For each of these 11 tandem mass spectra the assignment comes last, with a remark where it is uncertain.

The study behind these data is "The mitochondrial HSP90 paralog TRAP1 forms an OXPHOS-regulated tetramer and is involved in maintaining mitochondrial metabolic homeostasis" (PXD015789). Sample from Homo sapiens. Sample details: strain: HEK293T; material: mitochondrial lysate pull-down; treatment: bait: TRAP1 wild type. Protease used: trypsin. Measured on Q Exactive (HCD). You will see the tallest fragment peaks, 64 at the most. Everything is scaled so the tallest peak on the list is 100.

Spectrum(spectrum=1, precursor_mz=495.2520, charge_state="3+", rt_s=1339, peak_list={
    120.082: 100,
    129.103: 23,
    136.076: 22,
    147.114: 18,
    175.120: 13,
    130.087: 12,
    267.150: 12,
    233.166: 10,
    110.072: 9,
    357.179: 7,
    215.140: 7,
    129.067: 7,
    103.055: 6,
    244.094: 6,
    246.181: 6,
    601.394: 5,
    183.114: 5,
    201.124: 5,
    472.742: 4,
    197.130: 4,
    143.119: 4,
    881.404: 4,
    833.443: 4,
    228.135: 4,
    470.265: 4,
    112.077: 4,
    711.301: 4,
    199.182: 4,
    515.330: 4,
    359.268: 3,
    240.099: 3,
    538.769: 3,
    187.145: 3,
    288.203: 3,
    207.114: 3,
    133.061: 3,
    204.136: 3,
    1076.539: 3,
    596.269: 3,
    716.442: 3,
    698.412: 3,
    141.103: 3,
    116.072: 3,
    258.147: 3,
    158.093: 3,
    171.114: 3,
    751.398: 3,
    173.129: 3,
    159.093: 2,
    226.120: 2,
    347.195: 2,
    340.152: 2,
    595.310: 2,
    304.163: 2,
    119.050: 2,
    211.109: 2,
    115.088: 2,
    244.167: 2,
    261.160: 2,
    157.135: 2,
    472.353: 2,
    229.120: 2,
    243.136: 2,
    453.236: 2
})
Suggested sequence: FFIDQSK(fo)KDAEK (prob. 20%); FFIDQSKK(fo)DAEK (prob. 20%)
Localization is not certain.
What each peak is for the leading candidate: F immonium = 120.082 | y1-18 = 129.103 | y1 = 147.114 | y1-17 = 130.087 | a2 = 267.150 | FI-28 internal = 233.166 | IDQ internal = 357.179 | DQ internal = 244.094 | ID-28 internal = 201.124 | y8-17^2 = 472.742 | y7 = 833.443 | y9^2 = 538.769 | y9 = 1076.539 | y2-18 = 258.147 | y3 = 347.195 | y10^2 = 595.310 | FI internal = 261.160 | ID internal = 229.120

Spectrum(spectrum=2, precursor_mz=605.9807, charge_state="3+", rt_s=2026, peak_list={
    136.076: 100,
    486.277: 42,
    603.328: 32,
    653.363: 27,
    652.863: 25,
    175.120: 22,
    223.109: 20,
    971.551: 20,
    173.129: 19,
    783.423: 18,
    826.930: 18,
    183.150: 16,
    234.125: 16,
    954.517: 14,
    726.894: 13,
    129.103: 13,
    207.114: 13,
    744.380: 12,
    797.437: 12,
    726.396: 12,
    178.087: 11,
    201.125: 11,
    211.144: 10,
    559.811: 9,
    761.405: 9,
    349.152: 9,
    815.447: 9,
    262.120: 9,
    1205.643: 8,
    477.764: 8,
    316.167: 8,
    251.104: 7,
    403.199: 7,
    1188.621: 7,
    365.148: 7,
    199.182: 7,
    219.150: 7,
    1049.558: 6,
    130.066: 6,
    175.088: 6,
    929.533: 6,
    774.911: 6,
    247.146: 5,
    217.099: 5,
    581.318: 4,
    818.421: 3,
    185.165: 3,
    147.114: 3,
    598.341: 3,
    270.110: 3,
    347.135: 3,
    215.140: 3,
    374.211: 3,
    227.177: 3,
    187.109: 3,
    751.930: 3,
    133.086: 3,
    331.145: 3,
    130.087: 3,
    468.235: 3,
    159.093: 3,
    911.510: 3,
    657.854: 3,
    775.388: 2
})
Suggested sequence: YSNFVSFPLYLN(-nh3)GRR (prob. 70%)
What each peak is: Y immonium = 136.076 | y8^2 = 486.277 | y10^2 = 603.328 | y11^2 isotope = 653.363 | y11^2 = 652.863 | y1 = 175.120 | a2 = 223.109 | y8 = 971.551 | y13^2 = 783.423 | y14^2 = 826.930 | PL-28 internal = 183.150 | NF-28 internal = 234.125 | y8-17 = 954.517 | y12^2 isotope = 726.894 | y6-17 = 744.380 | y12^2 = 726.396 | PL internal = 211.144 | y9^2 = 559.811 | y6 = 761.405 | SNF internal = 349.152 | NF internal = 262.120 | y10 = 1205.643 | y8-17^2 = 477.764 | b2 = 251.104 | y10-17 = 1188.621 | b3 = 365.148 | FV-28 internal = 219.150 | y13-17^2 = 774.911 | FV internal = 247.146 | y5-17 = 581.318 | y14-17^2 = 818.421 | y5 = 598.341 | b3-18 = 347.135 | PLY internal = 374.211 | VS internal = 187.109 | y4-17 = 468.235

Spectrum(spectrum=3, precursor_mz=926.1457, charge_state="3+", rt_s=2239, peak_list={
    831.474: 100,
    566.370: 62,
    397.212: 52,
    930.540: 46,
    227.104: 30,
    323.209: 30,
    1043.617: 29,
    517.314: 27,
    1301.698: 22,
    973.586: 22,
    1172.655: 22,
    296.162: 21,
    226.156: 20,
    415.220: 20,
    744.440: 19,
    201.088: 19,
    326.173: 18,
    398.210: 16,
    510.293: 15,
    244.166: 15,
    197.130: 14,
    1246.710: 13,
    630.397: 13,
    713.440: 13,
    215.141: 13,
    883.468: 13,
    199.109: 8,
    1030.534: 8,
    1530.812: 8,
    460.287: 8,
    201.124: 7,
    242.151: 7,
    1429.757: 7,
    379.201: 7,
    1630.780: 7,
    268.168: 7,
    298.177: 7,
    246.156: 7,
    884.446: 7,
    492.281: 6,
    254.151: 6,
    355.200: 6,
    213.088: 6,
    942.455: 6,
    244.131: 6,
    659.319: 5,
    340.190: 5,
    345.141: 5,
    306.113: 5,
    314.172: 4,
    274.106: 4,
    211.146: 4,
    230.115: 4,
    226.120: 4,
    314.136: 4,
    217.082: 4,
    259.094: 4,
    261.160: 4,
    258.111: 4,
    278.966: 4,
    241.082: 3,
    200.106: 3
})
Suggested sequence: (ac)-GTITIQDTGIGM(ox)TQEELVSNLGTIAR (prob. 90%)
Molecular formula: C116H198N32O44S
Protein: Heat shock protein 75 kDa, mitochondrial (TRAP1, Q12931)
Location: 152-177
Protein's organism: Homo sapiens
What each peak is: y8 = 831.474 | b4-18 = 397.212 | y9 = 930.540 | y10 = 1043.617 | y5 = 517.314 | y12 = 1301.698 | y11 = 1172.655 | b3-18 = 296.162 | b4 = 415.220 | y7 = 744.440 | b2 = 201.088 | b5-18 = 510.293 | TI-18 internal = 197.130 | y6 = 630.397 | TI internal = 215.141 | y14 = 1530.812 | y4 = 460.287 | IQ internal = 242.151 | y13 = 1429.757 | y2 = 246.156 | QDT internal = 345.141 | GM(ox)T internal = 306.113 | b3 = 314.172 | DTG internal = 274.106 | TQ internal = 230.115 | DT internal = 217.082 | EE internal = 259.094 | QE internal = 258.111 | EE-18 internal = 241.082

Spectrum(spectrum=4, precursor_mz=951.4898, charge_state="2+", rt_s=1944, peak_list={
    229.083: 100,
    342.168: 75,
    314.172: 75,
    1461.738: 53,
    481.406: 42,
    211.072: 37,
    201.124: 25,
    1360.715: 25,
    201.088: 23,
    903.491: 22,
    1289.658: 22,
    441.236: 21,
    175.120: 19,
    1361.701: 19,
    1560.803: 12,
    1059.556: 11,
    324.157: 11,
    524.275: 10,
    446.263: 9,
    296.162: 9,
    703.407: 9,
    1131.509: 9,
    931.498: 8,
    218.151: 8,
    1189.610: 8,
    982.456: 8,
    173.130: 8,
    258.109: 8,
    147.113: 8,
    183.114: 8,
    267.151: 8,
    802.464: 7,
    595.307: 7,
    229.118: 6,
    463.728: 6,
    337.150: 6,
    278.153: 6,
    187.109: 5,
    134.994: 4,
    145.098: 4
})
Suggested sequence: (ac)-EGIVTATEQEVKEDIAK (prob. 85%)
Molecular formula: C81H136N20O32
Protein: Heat shock protein 75 kDa, mitochondrial (TRAP1, Q12931)
Location: 450-466
Protein's organism: Homo sapiens
What each peak is: b2 = 229.083 | b3 = 342.168 | a3 = 314.172 | y13 = 1461.738 | b2-18 = 211.072 | y2-17 = 201.124 | y12 = 1360.715 | a2 = 201.088 | y11 = 1289.658 | b4 = 441.236 | y14 = 1560.803 | y9 = 1059.556 | b3-18 = 324.157 | b5-18 = 524.275 | y4 = 446.263 | y6 = 703.407 | y8 = 931.498 | y2 = 218.151 | EQ internal = 258.109 | y1 = 147.113 | y7 = 802.464 | b6-18 = 595.307 | EV internal = 229.118

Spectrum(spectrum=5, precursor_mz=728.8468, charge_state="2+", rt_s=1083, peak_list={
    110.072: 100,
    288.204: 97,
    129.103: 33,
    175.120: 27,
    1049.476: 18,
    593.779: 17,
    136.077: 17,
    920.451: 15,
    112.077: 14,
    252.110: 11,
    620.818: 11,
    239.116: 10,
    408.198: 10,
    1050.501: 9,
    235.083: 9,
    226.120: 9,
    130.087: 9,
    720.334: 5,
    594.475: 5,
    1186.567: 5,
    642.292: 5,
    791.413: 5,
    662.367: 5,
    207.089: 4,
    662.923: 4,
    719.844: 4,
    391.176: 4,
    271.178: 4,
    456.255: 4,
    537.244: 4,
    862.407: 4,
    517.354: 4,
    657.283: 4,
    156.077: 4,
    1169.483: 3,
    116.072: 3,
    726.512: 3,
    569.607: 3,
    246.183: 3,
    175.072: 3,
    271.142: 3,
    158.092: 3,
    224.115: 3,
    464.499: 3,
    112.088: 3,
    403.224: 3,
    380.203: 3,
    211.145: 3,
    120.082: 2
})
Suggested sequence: K(fo)NHEEEMKDLR (prob. 35%); (fo)-KNHEEEMKDLR (prob. 20%)
Localization is not certain.
What each peak is for the leading candidate: H immonium = 110.072 | y2 = 288.204 | a1 = 129.103 | y1 = 175.120 | y8 = 1049.476 | y9^2 = 593.779 | y7 = 920.451 | NH internal = 252.110 | b3 = 408.198 | precursor-17^2 = 720.334 | y9 = 1186.567 | y10-17^2 = 642.292 | y6 = 791.413 | y5 = 662.367 | precursor-18^2 = 719.844 | b3-17 = 391.176 | y2-17 = 271.178 | b4 = 537.244 | b9 = 1169.483 | b2 = 271.142 | y1-17 = 158.092 | NH-28 internal = 224.115 | R-17 immonium = 112.088 | y3 = 403.224 | a3 = 380.203

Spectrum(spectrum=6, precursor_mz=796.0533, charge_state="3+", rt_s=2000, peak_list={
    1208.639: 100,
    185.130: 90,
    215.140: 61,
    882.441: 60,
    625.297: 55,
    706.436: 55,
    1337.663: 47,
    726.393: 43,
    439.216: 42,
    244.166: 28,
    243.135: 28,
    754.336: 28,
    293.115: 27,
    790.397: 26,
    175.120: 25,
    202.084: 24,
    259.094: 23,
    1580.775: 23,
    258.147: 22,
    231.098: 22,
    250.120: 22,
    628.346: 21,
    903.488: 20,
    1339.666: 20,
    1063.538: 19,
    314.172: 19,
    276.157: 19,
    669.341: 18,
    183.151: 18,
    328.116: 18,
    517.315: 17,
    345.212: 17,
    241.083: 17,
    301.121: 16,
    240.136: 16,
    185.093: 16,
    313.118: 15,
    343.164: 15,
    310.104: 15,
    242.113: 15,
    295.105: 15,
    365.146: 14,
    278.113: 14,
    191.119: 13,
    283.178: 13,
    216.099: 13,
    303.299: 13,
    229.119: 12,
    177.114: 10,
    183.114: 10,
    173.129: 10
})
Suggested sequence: ALEESNYELEGK(fo)IKEWYEK (prob. 85%); ALEESNYELEGKIK(fo)EWYEK (prob. 5%)
Localization is not certain.
Molecular formula: C108H160N24O37
Protein: Keratin, type I cytoskeletal 10 (KRT10, P13645)
Location: 166-184
Protein's organism: Homo sapiens
What each peak is for the leading candidate: y9 = 1208.639 | b2 = 185.130 | y6 = 882.441 | y4 = 625.297 | y10 = 1337.663 | y3 = 439.216 | y5 = 754.336 | y12^2 = 790.397 | y2-18 = 258.147 | b3 = 314.172 | y2 = 276.157 | y10^2 = 669.341 | EGK(fo) internal = 343.164 | SNY internal = 365.146

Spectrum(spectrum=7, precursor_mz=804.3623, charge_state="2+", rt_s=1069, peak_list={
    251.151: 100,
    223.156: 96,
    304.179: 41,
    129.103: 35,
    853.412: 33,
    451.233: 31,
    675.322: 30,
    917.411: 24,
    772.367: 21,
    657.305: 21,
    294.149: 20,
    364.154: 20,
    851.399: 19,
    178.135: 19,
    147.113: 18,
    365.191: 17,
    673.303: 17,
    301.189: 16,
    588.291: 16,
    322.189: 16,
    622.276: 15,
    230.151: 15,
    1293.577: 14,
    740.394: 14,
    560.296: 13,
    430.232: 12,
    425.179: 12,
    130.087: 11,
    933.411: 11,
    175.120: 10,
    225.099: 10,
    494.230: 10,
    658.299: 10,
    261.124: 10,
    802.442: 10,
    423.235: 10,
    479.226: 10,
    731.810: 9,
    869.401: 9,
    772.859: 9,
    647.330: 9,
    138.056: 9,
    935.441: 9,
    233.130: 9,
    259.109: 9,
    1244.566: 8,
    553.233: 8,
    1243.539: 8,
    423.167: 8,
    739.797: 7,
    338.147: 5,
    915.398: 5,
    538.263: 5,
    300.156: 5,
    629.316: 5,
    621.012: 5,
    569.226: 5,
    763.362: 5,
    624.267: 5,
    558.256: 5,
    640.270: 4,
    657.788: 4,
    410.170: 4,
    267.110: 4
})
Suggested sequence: unknown

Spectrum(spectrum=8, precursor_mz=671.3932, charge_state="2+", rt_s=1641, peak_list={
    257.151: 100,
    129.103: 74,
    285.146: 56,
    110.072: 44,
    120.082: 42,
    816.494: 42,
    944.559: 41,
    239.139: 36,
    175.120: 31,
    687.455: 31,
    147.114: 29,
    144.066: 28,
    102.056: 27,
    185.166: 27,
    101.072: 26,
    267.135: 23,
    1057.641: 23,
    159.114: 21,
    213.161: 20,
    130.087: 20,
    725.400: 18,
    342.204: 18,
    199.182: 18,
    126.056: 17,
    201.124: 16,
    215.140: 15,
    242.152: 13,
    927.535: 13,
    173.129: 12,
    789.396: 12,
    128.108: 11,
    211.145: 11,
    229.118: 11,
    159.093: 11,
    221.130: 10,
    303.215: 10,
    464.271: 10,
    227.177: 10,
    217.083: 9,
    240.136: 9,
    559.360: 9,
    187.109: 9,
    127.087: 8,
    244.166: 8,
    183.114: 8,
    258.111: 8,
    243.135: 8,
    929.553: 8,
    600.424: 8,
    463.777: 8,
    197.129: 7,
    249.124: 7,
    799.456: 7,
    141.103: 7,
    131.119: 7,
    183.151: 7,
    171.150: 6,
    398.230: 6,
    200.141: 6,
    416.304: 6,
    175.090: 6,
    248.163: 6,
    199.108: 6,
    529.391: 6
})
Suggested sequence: (ac)-ELLQESALIRK (prob. 55%)
What each peak is: a2 = 257.151 | y1-18 = 129.103 | b2 = 285.146 | y7 = 816.494 | y8 = 944.559 | y6 = 687.455 | y1 = 147.114 | a1 = 144.066 | E immonium = 102.056 | Q immonium = 101.072 | b2-18 = 267.135 | y9 = 1057.641 | y1-17 = 130.087 | y8-17 = 927.535 | y2 = 303.215 | y8-17^2 = 464.271 | y5 = 600.424 | y8-18^2 = 463.777 | b3 = 398.230 | y3 = 416.304 | y4 = 529.391

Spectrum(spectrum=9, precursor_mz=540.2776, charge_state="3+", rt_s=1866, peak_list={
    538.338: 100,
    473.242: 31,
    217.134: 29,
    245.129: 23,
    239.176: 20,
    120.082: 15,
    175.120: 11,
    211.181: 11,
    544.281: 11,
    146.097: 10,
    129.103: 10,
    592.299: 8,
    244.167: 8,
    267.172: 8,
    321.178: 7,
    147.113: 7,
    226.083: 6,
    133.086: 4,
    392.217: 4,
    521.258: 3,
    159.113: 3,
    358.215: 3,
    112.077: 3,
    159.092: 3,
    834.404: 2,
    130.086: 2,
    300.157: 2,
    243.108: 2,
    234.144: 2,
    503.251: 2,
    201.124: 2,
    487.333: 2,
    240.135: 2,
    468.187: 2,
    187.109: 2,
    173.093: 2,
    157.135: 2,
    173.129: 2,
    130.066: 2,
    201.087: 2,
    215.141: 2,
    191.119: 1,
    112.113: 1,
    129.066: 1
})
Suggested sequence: (+26)-AFLDALQNQAEASSK (prob. 90%)
Protein: Heat shock protein 75 kDa, mitochondrial (TRAP1, Q12931)
Location: 182-196
Protein's organism: Homo sapiens
What each peak is: b4 = 473.242 | a2 = 217.134 | b2 = 245.129 | F immonium = 120.082 | b5 = 544.281 | y1-18 = 129.103 | y6 = 592.299 | y3 = 321.178 | y1 = 147.113 | y4 = 392.217 | y5 = 521.258 | b3 = 358.215 | y8 = 834.404 | y1-17 = 130.086 | LDA internal = 300.157 | y2 = 234.144 | y5-18 = 503.251

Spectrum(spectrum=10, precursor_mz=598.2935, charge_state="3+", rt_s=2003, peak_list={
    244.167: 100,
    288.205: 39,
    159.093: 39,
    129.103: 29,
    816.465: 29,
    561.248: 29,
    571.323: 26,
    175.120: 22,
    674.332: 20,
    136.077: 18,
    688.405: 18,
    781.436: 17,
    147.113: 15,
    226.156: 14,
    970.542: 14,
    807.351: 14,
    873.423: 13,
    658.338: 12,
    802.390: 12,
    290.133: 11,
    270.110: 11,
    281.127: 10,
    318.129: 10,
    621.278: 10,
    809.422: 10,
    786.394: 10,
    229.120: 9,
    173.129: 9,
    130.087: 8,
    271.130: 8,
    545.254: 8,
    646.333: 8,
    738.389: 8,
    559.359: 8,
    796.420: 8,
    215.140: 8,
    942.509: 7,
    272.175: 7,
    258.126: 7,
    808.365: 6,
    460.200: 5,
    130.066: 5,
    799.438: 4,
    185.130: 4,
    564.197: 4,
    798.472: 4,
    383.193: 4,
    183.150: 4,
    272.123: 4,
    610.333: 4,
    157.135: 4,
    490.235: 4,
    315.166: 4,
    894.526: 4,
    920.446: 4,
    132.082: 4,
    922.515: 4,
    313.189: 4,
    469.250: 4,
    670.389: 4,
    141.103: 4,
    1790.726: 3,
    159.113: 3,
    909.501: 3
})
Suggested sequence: (ac)-RM(ox)NTLQAIWMMDPK (prob. 85%)
Molecular formula: C77H125N21O22S3
Protein: Heat shock protein 75 kDa, mitochondrial (TRAP1, Q12931)
Location: 291-304
Protein's organism: Homo sapiens
What each peak is: y2 = 244.167 | W immonium = 159.093 | y1-18 = 129.103 | b4 = 561.248 | b5 = 674.332 | y1 = 147.113 | y2-18 = 226.156 | y6 = 807.351 | b7 = 873.423 | y11-18^2 = 658.338 | b6 = 802.390 | b4^2 = 281.127 | y5 = 621.278 | y1-17 = 130.087 | a5 = 646.333 | b6-64 = 738.389 | b3 = 460.200 | WMMD internal = 564.197 | b4-18^2 = 272.123 | b5-64 = 610.333 | y4 = 490.235 | y7 = 920.446 | b8-64 = 922.515 | LQA internal = 313.189

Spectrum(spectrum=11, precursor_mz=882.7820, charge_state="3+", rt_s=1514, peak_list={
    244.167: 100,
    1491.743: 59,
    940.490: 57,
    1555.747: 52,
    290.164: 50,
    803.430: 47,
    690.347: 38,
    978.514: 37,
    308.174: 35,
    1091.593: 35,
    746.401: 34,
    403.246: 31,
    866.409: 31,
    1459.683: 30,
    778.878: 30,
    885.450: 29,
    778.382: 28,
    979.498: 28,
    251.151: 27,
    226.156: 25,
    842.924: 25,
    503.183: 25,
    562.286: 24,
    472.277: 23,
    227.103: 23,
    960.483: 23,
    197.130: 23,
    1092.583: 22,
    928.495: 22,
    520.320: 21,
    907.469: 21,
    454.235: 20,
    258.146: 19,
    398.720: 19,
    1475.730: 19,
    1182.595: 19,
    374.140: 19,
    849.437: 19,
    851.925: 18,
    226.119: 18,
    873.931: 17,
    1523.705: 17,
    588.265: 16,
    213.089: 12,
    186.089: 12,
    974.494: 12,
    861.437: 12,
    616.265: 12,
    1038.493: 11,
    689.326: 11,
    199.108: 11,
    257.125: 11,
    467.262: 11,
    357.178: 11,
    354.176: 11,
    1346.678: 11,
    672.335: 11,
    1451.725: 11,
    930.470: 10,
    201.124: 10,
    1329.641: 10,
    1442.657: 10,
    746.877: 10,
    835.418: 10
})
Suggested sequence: (ac)-HKLVSDGQALPEM(ox)EIHLQTNAEK (prob. 80%)
What each peak is: y13-64 = 1491.743 | y8 = 940.490 | y13 = 1555.747 | b2-18 = 290.164 | y7 = 803.430 | y6 = 690.347 | b9 = 978.514 | b2 = 308.174 | b10 = 1091.593 | b3-18 = 403.246 | y13^2 isotope = 778.878 | y13^2 = 778.382 | PEM(ox)E internal = 503.183 | y5 = 562.286 | b9-18 = 960.483 | b4 = 520.320 | b8 = 907.469 | b8^2 = 454.235 | y2-18 = 258.146 | PEM(ox) internal = 374.140 | y15-18^2 = 861.437 | PEM(ox)EI internal = 616.265 | GQA internal = 257.125 | y6-18 = 672.335 | y11 = 1329.641